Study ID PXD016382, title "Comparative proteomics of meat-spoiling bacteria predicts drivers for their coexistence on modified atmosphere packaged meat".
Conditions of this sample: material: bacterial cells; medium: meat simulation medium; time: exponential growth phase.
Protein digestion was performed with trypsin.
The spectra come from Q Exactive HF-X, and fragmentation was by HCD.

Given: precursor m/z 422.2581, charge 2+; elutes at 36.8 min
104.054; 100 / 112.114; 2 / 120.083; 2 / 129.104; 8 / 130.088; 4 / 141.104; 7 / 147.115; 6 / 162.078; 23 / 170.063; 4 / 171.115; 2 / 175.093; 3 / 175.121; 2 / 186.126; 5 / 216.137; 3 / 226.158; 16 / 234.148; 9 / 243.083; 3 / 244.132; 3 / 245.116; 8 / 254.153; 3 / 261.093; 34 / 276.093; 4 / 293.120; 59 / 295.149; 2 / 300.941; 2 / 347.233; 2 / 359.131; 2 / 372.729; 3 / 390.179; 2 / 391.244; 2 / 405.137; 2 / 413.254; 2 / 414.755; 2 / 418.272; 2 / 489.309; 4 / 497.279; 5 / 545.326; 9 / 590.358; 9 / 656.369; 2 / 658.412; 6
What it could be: {"LSQPAISK": "fair"}
What each peak is:
y1-H2O	129.10
y1-NH3	130.09
y1	147.12
y2-H2O	216.14
y2	234.15
y3	347.23
precursor-H2O++	413.25
y4	418.27
b5	497.28